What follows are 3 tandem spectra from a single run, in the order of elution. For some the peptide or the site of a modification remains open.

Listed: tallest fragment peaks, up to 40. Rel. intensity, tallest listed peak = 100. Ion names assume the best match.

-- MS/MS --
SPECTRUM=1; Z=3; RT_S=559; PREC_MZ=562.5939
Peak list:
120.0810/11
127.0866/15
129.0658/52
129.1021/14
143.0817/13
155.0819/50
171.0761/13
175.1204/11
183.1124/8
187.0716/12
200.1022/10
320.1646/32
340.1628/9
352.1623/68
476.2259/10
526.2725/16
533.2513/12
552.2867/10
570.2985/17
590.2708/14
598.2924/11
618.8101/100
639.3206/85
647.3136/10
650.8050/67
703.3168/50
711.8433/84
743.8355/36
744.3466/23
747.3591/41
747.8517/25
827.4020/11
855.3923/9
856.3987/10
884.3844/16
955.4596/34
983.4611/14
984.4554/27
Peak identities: none made
Possible sequences: no confident match

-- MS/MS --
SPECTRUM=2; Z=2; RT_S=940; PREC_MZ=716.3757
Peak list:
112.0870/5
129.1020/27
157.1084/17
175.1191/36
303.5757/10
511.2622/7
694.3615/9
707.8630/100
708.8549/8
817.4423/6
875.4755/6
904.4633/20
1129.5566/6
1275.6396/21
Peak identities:
y1+ +R: 175.1191
y7+: 875.4755
y11+: 1275.6396
b7+: 817.4423
b8+ +S: 904.4633
b10+ +PQ: 1129.5566
y1-H2O+: 157.1084
y4-NH3+: 511.2622
p-NH3++: 707.8630
R-NH3 immonium: 112.0870
Possible sequences: {"RNANTFISPQQR": 0.99}
Mods: none; Bonds covered: 6 of 11; Protein's organism: Homo sapiens

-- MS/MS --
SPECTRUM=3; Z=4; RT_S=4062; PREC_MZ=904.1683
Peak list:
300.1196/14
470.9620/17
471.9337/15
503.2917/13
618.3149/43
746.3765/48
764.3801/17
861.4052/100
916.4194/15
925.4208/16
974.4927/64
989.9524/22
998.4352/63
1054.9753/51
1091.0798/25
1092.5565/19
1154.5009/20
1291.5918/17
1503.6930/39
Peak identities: none made
Possible sequences: not identified

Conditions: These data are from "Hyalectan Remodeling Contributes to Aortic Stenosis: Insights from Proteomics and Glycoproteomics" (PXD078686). The origin of the sample is Homo sapiens. Experimental condition: material: aortic valve leaflet; extract: 4 M guanidine hydrochloride extract (core matrisome), deglycosylated. enzyme=trypsin. Note that the data were acquired on Q Exactive HF with HCD fragmentation.